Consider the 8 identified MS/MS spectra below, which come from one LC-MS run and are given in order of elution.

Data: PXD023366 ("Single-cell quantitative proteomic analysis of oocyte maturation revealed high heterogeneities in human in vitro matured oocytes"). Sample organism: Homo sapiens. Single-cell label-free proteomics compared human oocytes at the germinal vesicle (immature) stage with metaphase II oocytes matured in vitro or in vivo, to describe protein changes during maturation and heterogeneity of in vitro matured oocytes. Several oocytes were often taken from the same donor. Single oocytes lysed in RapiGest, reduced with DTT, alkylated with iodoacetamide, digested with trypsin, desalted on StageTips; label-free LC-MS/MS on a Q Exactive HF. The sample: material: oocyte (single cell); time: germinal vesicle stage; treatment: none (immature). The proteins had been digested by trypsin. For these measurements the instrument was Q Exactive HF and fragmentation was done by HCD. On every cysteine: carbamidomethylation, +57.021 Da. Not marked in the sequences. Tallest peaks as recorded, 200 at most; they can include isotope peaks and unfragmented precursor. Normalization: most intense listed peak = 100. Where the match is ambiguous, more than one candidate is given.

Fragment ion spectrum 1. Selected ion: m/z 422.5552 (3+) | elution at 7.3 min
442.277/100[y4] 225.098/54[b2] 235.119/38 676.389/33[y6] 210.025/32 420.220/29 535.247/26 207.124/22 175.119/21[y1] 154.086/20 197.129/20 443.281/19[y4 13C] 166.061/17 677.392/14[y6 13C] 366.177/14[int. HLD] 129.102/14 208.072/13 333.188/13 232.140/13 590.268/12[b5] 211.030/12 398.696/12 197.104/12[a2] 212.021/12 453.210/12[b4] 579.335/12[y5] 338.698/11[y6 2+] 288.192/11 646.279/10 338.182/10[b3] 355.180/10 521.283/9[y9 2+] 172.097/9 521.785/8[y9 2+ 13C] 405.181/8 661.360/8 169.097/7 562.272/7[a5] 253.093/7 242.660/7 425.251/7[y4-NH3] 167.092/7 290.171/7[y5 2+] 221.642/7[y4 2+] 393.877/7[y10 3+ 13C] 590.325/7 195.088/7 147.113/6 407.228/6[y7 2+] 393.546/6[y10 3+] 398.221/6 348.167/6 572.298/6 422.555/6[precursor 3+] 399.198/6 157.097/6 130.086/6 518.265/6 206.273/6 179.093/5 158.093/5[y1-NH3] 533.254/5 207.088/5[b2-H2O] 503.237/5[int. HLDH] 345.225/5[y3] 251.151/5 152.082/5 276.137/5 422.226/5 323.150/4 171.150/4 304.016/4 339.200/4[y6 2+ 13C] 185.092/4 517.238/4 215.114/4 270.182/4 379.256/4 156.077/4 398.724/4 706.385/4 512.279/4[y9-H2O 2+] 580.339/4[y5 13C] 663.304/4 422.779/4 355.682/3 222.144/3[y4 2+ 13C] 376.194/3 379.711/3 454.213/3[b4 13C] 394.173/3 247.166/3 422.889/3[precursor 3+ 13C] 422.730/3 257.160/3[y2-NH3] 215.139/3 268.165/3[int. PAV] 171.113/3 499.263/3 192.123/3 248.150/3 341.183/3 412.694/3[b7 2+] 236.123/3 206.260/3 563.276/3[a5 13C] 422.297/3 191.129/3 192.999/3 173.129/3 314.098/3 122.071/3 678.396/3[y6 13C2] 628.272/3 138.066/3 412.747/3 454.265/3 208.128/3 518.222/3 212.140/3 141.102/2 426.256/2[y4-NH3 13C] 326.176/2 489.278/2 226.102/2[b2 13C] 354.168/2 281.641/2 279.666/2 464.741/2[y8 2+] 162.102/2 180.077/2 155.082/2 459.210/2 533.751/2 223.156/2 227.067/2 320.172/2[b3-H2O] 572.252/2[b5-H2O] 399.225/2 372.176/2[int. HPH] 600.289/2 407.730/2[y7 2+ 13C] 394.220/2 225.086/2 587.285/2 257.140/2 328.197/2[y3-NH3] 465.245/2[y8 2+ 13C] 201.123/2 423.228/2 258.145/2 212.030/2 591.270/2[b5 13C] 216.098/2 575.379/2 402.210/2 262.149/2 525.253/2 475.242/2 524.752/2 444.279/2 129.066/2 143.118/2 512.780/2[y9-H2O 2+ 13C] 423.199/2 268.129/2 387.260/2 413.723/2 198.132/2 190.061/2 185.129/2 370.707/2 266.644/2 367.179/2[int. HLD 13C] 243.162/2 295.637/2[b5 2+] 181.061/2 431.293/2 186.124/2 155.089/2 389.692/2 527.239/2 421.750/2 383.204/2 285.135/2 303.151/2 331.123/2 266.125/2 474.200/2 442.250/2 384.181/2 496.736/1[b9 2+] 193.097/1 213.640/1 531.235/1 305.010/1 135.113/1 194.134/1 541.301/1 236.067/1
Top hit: SHLDHPHPAVR
Conf.: 99%

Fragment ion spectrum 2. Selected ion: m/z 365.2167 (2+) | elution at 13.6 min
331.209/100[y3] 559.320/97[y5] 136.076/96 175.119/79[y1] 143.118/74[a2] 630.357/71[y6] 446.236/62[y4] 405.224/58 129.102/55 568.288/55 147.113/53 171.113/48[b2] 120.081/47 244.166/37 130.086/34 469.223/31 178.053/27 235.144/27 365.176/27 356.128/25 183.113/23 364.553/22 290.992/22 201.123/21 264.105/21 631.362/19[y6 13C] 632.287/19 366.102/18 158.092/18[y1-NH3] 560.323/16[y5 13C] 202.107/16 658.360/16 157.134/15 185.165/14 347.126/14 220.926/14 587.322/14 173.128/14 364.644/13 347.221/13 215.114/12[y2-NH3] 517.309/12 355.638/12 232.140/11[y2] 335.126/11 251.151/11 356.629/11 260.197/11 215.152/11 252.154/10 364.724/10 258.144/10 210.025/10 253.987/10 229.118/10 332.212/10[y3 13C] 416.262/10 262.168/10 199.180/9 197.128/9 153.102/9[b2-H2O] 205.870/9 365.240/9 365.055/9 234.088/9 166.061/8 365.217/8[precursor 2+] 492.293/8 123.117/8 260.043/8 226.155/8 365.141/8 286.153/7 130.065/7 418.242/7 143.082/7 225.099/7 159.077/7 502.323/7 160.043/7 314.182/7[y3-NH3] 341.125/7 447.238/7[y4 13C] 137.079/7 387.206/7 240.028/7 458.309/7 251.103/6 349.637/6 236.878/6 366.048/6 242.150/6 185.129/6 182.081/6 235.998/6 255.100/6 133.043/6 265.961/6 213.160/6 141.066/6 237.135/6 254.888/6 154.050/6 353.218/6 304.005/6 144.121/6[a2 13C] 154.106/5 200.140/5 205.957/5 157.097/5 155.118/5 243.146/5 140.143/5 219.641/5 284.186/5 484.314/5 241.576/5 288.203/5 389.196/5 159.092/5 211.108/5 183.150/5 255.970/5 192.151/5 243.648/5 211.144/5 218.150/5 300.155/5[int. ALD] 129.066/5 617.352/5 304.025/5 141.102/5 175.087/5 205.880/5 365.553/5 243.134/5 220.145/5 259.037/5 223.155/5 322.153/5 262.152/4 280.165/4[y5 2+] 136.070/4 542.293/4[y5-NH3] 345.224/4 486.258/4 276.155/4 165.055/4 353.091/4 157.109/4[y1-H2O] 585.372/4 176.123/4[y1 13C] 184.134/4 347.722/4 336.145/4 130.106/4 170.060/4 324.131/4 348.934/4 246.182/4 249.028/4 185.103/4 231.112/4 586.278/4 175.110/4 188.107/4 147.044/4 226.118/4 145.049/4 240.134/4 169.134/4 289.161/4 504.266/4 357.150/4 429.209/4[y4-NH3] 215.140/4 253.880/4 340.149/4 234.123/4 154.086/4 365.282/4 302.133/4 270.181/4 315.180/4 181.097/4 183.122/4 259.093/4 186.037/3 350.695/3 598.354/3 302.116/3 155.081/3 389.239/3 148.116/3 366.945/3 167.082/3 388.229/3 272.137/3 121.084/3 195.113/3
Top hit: VALDVGR
Conf.: 99%

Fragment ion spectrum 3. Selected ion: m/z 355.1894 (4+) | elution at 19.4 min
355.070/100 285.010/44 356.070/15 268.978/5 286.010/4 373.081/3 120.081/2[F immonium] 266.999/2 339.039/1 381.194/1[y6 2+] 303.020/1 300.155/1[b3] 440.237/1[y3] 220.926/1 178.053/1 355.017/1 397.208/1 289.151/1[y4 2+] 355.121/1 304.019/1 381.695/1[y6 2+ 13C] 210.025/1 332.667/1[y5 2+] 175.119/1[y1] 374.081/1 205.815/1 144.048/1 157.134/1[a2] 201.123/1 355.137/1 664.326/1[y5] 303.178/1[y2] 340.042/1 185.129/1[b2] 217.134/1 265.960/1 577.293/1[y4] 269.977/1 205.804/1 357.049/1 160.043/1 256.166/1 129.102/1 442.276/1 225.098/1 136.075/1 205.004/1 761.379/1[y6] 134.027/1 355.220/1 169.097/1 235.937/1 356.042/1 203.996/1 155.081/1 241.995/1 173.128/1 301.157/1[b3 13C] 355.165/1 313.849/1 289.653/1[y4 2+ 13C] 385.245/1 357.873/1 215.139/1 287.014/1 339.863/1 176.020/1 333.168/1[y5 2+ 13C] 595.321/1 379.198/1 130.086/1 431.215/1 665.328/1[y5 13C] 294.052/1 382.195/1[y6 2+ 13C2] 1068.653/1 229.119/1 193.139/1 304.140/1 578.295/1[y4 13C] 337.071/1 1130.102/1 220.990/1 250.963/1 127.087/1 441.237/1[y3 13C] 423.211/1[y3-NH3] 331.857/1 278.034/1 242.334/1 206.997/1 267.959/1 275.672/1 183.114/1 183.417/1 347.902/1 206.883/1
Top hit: ALDLPFPSHHQR
Conf.: 90%

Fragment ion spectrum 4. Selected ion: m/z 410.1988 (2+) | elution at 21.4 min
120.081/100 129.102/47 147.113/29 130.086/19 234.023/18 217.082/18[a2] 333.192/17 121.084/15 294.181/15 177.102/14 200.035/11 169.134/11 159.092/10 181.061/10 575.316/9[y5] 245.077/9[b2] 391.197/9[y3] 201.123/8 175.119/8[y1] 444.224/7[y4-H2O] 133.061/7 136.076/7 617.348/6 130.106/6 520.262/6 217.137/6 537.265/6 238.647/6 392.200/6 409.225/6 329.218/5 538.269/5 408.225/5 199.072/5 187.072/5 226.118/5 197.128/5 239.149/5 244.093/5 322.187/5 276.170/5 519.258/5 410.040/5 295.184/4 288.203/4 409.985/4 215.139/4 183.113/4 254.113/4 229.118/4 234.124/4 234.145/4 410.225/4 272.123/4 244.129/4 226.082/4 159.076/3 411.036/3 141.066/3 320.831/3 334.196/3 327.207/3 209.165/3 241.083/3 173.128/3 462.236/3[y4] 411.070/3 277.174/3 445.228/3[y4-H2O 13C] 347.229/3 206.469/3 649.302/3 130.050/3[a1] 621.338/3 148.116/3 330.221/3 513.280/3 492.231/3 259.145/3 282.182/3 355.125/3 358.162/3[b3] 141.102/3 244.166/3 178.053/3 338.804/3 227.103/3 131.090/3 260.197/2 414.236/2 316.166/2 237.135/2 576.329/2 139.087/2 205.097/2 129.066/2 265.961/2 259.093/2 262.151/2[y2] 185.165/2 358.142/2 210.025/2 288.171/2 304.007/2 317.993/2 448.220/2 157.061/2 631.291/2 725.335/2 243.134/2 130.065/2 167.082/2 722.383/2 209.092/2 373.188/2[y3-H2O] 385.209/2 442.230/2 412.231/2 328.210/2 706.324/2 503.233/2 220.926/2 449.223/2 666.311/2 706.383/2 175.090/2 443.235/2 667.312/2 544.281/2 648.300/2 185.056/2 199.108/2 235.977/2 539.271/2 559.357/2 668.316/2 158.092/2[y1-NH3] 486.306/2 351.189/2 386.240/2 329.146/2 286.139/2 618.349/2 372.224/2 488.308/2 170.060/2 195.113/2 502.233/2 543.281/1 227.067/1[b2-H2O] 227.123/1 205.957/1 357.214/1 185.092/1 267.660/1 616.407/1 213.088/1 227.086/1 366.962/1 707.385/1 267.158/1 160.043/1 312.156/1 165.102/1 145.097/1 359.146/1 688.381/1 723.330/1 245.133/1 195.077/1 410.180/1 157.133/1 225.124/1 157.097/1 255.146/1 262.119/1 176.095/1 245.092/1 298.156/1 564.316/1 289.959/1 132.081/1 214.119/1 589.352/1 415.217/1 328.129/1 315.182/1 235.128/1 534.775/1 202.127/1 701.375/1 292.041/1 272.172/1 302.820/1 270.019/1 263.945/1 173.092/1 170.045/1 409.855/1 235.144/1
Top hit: (ac)-DSLAESR
Conf.: 85%
Likely co-fragmented peptide: FKDLGEENFK (3+), giving y1 147.11, b2 276.17, y2 294.18, y3 408.23, y4 537.27, y5 666.31, y6 723.33

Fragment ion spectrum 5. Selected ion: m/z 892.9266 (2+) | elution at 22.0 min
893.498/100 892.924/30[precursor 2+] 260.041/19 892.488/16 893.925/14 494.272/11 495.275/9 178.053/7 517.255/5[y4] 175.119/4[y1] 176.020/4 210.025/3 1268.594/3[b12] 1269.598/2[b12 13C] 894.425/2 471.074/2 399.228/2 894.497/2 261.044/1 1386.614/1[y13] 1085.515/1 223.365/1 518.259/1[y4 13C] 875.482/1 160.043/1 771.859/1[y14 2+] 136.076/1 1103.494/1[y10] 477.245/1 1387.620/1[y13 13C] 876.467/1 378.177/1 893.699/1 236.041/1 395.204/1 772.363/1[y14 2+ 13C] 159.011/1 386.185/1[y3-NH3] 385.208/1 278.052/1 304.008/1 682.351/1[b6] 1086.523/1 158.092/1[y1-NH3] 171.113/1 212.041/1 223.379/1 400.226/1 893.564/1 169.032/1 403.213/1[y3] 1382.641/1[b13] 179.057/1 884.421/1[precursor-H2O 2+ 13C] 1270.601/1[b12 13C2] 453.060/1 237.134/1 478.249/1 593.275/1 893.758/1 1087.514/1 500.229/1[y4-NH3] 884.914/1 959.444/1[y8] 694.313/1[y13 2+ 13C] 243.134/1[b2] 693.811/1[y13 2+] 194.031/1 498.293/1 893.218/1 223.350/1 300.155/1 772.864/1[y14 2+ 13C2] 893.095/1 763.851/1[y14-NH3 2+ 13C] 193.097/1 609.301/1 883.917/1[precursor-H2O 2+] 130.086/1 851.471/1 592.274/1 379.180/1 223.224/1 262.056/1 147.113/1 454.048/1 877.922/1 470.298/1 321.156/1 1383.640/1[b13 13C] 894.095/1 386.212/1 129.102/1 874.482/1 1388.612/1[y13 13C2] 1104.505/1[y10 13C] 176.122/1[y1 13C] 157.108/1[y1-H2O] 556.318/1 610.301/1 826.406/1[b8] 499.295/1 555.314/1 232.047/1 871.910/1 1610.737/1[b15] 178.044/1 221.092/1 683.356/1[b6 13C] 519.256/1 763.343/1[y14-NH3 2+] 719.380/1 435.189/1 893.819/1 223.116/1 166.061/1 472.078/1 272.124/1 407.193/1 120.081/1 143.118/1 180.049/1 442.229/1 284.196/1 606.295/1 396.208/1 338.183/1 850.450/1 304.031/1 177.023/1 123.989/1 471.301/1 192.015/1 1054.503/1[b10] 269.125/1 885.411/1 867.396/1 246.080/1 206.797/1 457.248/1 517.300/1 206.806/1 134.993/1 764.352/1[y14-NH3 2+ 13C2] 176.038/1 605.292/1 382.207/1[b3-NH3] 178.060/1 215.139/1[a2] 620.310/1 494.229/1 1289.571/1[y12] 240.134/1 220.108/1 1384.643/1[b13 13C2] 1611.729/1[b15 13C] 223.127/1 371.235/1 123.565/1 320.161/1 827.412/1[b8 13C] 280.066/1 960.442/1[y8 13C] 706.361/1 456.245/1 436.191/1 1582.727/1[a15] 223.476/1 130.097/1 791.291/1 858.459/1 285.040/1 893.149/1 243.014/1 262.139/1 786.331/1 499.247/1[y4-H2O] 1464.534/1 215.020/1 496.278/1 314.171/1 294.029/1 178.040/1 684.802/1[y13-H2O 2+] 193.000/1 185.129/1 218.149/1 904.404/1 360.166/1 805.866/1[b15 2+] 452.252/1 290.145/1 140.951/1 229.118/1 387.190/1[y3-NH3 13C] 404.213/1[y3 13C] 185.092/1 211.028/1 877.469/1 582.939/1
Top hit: IERPGEGSPMVDNPMR
Conf.: 90%

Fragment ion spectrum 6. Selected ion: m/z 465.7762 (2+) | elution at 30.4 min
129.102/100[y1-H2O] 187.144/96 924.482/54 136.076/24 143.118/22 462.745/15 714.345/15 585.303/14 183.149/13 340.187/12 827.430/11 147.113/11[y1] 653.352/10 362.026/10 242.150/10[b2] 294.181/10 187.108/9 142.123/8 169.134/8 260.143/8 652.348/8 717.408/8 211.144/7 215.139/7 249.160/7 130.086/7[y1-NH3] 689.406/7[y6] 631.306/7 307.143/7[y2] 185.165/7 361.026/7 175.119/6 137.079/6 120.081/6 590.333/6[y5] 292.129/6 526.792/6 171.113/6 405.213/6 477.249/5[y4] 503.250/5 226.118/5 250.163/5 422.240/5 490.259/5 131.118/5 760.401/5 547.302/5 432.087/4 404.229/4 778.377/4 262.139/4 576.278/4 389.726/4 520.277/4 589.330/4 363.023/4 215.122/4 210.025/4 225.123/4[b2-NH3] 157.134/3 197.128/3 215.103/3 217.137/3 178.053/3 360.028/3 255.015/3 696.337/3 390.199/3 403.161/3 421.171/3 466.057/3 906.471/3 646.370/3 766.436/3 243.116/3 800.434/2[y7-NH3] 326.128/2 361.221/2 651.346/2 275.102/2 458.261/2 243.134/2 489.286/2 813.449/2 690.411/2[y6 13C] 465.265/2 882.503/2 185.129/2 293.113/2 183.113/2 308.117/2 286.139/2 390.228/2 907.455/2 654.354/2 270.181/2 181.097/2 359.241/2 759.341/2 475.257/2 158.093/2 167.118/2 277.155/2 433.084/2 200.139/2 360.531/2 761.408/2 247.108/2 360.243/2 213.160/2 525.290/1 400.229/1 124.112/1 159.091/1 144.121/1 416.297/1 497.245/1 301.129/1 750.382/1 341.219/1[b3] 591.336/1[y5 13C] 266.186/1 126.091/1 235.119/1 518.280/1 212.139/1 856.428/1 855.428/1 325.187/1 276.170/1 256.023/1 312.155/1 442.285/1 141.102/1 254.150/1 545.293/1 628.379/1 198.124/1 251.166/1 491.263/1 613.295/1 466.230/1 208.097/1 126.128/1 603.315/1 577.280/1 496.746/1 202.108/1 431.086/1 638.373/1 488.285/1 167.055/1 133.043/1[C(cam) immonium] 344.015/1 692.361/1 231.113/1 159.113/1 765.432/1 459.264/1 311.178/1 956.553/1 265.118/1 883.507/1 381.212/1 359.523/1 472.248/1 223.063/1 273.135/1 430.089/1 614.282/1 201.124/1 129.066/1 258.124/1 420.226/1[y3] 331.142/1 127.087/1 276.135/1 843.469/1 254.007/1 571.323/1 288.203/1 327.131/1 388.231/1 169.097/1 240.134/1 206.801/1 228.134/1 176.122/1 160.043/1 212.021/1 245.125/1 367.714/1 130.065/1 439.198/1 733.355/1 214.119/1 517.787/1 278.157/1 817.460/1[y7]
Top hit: LQVLGLCK
Conf.: 90%
Likely co-fragmented peptide: TIMKPLEYQFK (3+), giving b2 215.14, y2 294.18, y3 422.24, b5 571.32, y4 585.30, y5 714.35, b7 813.45, y6 827.43, y7 924.48

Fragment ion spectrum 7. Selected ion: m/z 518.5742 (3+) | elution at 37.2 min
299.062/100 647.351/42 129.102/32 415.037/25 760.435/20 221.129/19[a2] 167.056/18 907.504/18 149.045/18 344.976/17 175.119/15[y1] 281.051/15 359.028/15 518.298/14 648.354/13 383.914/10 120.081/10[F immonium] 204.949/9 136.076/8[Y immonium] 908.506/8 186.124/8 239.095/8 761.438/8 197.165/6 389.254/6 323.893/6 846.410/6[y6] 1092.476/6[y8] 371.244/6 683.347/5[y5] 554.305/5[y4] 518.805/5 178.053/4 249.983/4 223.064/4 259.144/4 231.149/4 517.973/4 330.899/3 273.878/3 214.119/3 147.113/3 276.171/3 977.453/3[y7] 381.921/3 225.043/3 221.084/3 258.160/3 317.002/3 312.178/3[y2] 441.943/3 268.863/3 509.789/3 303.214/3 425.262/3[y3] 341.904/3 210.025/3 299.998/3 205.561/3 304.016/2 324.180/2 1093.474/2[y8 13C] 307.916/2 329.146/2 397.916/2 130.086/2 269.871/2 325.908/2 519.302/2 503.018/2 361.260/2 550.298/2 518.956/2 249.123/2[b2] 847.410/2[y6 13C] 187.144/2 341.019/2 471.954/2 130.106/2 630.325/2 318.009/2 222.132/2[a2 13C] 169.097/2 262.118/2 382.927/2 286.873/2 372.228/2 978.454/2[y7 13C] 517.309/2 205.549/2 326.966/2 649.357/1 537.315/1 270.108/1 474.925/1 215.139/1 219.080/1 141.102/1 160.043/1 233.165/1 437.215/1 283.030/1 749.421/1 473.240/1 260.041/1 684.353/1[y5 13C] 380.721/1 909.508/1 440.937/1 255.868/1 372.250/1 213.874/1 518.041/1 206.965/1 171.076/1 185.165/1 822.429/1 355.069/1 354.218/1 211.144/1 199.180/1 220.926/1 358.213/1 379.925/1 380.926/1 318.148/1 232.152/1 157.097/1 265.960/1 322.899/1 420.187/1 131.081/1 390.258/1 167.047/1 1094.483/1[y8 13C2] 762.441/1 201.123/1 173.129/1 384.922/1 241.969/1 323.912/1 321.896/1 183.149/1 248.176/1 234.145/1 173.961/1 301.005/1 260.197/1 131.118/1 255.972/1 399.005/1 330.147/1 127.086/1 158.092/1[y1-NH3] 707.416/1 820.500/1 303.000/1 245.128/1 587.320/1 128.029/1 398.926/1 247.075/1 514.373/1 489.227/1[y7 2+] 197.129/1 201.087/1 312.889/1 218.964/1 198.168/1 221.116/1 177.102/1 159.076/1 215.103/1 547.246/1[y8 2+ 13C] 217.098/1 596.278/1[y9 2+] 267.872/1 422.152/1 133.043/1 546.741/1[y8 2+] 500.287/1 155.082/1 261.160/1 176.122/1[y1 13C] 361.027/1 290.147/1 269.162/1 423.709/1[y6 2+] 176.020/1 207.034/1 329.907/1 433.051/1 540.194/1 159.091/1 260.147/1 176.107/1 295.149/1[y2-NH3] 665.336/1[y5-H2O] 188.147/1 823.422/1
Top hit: TFNVDMYEEIHR
Conf.: 90%
Likely co-fragmented peptide: KFLPLFDR (2+), giving b2 276.17, y2 290.15, b3 389.25, y3 437.22, y4 550.30, y5 647.35, y6 760.44, y7 907.50

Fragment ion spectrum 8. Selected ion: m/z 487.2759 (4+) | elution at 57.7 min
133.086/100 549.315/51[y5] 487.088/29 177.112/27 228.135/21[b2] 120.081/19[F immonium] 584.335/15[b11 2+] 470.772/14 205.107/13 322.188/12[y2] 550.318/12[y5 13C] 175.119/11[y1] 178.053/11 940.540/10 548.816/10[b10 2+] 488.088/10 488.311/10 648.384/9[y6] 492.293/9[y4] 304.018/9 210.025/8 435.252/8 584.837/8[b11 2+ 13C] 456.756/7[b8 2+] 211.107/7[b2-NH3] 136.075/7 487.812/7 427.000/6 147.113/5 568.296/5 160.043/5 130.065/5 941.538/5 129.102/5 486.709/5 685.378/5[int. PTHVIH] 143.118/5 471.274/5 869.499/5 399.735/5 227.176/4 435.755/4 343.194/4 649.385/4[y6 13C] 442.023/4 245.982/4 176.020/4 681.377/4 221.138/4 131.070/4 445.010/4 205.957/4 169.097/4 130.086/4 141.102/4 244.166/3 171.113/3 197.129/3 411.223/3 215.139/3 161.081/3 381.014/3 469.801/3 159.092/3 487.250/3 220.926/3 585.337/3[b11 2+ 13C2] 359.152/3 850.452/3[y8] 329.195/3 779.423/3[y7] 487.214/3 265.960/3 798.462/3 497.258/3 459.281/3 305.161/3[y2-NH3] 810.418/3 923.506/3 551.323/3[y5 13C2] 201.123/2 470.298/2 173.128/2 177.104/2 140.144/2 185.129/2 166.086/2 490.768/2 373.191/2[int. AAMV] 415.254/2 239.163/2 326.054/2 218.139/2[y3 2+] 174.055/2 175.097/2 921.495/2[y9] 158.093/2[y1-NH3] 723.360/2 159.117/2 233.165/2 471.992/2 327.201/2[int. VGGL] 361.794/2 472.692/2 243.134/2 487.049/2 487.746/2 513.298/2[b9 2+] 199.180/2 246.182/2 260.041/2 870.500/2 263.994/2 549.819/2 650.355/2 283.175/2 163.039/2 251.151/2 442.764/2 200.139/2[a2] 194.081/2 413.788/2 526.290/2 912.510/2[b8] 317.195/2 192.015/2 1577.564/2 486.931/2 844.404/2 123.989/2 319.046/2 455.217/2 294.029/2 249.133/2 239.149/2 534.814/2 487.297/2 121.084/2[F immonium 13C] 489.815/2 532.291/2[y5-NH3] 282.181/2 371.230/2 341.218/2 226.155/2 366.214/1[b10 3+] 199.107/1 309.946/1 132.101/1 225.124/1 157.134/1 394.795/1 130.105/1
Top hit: VQPTHVIHLAAMVGGLFR
Conf.: 99%